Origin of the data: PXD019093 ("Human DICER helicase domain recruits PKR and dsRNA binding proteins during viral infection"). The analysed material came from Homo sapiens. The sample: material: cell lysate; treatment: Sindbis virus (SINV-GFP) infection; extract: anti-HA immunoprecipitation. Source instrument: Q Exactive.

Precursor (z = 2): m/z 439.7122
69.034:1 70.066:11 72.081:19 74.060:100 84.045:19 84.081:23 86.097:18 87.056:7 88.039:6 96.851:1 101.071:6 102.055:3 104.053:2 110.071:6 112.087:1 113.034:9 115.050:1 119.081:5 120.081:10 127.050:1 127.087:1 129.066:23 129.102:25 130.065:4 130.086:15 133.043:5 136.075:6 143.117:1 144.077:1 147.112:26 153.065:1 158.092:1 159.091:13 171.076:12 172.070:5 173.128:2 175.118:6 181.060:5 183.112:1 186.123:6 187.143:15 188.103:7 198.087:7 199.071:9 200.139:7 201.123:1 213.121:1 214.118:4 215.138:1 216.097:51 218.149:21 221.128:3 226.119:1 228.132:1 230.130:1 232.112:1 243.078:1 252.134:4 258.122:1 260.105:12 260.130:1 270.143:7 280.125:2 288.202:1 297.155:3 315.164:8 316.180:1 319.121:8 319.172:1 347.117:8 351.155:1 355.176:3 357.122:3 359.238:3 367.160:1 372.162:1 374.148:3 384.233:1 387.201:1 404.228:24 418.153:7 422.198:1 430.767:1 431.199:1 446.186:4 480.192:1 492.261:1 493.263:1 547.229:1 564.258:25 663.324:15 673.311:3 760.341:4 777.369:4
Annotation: 147.112 y1 +K, 218.149 y2 +A, 404.228 y3 +W, 564.258 y4 +C(cam), 663.324 y5 +V, 777.369 y6 +N, 216.097 b2 +TN, 315.164 b3 +V, 129.102 y1-18, 130.086 y1-17, 200.139 y2-18, 201.123 y2-17, 387.201 y3-17, 547.229 y4-17, 760.341 y6-17, 198.087 b2-18, 199.071 b2-17, 297.155 b3-18, 74.060 a1, 188.103 a2, 431.199 precursor-17^2+, 186.123 internal-NV-28, 214.118 internal-NV, 230.130 internal-WA-28, 232.112 internal-VC(cam)-28, 258.122 internal-WA, 260.105 internal-VC(cam), 319.121 internal-C(cam)W-28, 347.117 internal-C(cam)W, 374.148 internal-NVC(cam), 418.153 internal-C(cam)WA, 446.186 internal-VC(cam)W, 72.081 imm V, 84.081 imm K-17, 87.056 imm N, 133.043 imm C(cam), 159.091 imm W
Leading candidate: TNVC(cam)WAK
Confidence: 0.99
Alternative assignments: n/a
Modified residues: carbamidomethylation on C4 | Formula: C38H59N11O11S | Explained intensity: 67% | Precursor neutral mass: 877.410 Da